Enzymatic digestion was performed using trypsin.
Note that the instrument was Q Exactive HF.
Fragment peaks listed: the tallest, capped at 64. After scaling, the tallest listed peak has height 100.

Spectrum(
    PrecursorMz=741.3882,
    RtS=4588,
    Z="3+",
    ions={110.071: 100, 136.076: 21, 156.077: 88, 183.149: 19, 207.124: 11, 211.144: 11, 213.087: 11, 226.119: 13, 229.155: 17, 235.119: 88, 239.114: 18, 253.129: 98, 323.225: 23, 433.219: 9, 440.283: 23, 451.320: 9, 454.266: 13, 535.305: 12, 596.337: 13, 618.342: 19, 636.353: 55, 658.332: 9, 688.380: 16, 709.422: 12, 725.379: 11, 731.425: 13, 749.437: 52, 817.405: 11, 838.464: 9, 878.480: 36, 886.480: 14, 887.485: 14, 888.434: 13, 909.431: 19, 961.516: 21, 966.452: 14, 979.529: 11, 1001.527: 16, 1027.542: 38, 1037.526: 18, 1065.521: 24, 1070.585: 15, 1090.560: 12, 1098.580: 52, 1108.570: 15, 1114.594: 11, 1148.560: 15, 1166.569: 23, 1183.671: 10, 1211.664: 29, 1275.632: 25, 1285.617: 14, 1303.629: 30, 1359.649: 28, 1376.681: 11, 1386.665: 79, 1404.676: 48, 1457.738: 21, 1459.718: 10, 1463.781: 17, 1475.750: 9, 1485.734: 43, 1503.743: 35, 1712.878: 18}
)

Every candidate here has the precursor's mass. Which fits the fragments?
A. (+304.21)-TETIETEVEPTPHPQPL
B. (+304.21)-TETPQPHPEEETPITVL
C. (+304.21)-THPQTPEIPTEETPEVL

It is A, (+304.21)-TETIETEVEPTPHPQPL.

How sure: confident
Ion assignments: 229.155: y2 | 454.266: y4 | 688.380: y6 | 886.480: y8 | 1114.594: y10 | 535.305: b2 | 636.353: b3 | 749.437: b4 | 878.480: b5 | 979.529: b6 | 1108.570: b7 | 211.144: y2-H2O | 618.342: b3-H2O | 731.425: b4-H2O | 961.516: b6-H2O | 1090.560: b7-H2O | 1037.526: b16-NH3(2+) | 433.219: int PTPH | 658.332: int PTPHPQ | 110.071: imm. H | 887.485: y8 M+1